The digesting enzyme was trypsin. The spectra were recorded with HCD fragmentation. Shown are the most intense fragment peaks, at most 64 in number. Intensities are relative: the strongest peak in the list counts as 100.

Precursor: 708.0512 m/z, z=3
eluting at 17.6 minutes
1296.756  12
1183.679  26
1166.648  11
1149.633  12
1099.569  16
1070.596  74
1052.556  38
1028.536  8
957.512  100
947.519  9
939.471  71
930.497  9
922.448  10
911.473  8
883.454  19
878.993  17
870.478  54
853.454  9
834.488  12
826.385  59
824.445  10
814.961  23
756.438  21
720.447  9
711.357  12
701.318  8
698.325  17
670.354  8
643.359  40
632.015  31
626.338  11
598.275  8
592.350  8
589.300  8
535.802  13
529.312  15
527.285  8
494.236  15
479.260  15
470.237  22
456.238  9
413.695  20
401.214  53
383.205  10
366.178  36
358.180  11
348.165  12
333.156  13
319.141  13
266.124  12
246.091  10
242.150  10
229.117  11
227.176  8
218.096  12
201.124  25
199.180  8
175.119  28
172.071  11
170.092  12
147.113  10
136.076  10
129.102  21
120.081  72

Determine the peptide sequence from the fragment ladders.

The neutral mass of the precursor (m/z 708.0512, 3+) is 2121.132 Da.

y ions in order from the C-terminus, measured from water plus a proton (19.018):
y1 175.119: +156.101 = R
y3 401.214: +226.095 = possibly E + P (order not shown)
y4 529.312: +128.098 = K
y5 643.359: +114.047 = N
y6 756.438: +113.079 = L/I
y7 870.478: +114.040 = N
y8 957.512: +87.034 = S
y9 1070.596: +113.084 = L/I
y10 1183.679: +113.083 = L/I
y11 1296.756: +113.077 = L/I
How far from the last y ion to MH+? 825.38 = a gap that this step does not resolve

b series, reading in from the N-terminus, initial value a proton (1.007):
b2 229.117: +228.110 = possibly D + L/I, or E + V, or M + P (order not shown)
b3 366.178: +137.061 = H
b4 494.236: +128.058 = Q
b6 698.325: +204.089 = possibly F + G (order not shown)
b7 826.385: +128.060 = Q
b8 939.471: +113.086 = L/I
b9 1052.556: +113.085 = L/I

Sequence with mass gaps: [228.110 Da]HQ[204.089 Da]QLLLSNLNK[226.095 Da]R. Leu and Ile weigh the same, so both are written L.

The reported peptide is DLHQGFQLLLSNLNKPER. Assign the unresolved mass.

DL weighs 228.111, for the gap of 228.110.
GF weighs 204.090, for the gap of 204.089.
PE weighs 226.095, for the gap of 226.095.
Peptide mass: 2121.133 Da (calculated).

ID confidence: almost certain, 99%
Interpreted peaks:
- 957.512: y8
- 1070.596: y9
- 120.081: Imm-F
- 939.471: b8
- 826.385: b7
- 870.478: y7
- 401.214: y3
- 643.359: y5
- 1052.556: b9
- 366.178: b3
- 632.015: y16^3+
- 175.119: y1
- 1183.679: y10
- 201.124: a2
- 814.961: y14^2+
- 470.237: b8^2+
- 756.438: y6
- 413.695: b7^2+
- 878.993: y15^2+
- 698.325: b6
- 494.236: b4
- 479.260: y8^2+
- 529.312: y4
- 333.156: internal QGF
- 535.802: y9^2+
- 348.165: b3-H2O
- 1296.756: y11
- 266.124: internal HQ
- 229.117: b2
- 1166.648: y10-NH3
- 242.150: internal QL
- 383.205: y3-H2O
- 922.448: b8-NH3
- 853.454: y7-NH3
- 947.519: y16^2+
- 911.473: a8
- 527.285: y9-NH3^2+
- 199.180: internal LL-CO
- 227.176: internal LL
- 592.350: y10^2+